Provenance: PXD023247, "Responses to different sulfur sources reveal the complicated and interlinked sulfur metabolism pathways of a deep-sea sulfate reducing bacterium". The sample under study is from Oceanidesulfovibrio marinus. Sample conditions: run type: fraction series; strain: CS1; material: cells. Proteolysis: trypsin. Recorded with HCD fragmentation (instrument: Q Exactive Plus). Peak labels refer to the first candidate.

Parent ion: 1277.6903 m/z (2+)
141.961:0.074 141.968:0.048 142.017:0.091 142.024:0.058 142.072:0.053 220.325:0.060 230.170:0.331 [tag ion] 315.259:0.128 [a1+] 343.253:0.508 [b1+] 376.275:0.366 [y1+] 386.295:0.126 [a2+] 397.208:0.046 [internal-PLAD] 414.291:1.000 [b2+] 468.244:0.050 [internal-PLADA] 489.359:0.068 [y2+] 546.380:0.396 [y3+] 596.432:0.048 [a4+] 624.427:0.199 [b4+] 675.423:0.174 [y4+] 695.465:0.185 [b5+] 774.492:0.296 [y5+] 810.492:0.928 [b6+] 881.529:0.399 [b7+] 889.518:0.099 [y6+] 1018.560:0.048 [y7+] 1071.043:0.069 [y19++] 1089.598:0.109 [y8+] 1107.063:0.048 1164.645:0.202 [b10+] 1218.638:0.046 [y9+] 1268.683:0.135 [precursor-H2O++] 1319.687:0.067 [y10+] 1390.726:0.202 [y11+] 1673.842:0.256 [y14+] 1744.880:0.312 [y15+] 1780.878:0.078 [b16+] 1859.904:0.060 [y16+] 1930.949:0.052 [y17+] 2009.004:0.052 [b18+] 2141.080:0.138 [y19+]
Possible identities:
#1 (tmt)-LAPLADAPADATEAEDVEGLK(tmt) 99%
Modified residues: a TMT 6/10/11-plex tag on the N-terminus and a TMT 6/10/11-plex tag on K21; Monoisotopic mass: 2553.3580 Da; Precursor error: +3.2 ppm; Bonds covered: 17 of 20; Taxon: Oceanidesulfovibrio marinus; Measured neutral mass: 2553.366 Da; Stretches of unproven order: P3-L4, P8-D10